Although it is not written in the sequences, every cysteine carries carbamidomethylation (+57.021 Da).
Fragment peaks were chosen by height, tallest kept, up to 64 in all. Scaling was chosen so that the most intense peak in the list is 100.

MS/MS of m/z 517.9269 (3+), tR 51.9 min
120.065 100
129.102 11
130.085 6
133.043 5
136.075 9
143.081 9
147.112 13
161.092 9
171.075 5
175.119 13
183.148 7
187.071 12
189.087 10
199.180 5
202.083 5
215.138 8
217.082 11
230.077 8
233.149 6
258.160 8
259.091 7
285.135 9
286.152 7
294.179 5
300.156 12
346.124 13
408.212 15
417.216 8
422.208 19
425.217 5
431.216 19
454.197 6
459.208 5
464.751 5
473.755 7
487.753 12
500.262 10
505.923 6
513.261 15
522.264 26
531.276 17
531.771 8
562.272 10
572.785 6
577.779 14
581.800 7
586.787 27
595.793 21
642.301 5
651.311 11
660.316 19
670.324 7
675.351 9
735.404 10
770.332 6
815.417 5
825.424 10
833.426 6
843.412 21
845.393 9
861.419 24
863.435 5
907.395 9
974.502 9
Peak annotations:
120.07	y1
586.79	b11-H2O 2+
522.26	b10-H2O 2+
861.42	b8
843.41	b8-H2O
595.79	b11 2+
431.22	b8 2+
422.21	b8-H2O 2+
660.32	b12 2+
531.28	b10 2+
346.12	SEE internal
487.75	b9 2+
300.16	b3
187.07	b2
217.08	SE internal
651.31	b12-H2O 2+
189.09	SE-CO internal
974.50	b9
215.14	y2-H2O
259.09	EE internal
233.15	y2
833.43	a8
425.22	LHSS internal
459.21	ISEE internal
Putative peptide: EGLLHSSHISEELT [0.99]
Modified residues: none
Molecular formula: C66H106N18O25
Precursor error: +0.8 ppm
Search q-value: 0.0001
Termini: one end was not made by the enzyme
Order not shown by the fragments: E1-G2, L4-H8

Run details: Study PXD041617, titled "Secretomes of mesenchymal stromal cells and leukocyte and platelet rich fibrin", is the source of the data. This one is from Homo sapiens. Proteins were subjected to digestion with trypsin. MS instrument: LTQ Orbitrap Elite | fragmentation: HCD.